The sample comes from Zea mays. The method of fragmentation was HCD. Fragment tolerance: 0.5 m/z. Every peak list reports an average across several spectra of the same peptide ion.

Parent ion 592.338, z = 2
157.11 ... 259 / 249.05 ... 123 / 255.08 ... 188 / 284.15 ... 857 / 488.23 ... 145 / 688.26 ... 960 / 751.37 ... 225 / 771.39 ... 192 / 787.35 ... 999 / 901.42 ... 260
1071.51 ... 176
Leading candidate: IGLLVESAEPR (0.90)
Calculated monoisotopic mass: 1182.6608 Da
Explained peaks: 157.11 y1-H2O+, 255.08 y2-NH3+, 284.15 b3+, 688.26 y6+, 787.35 y7+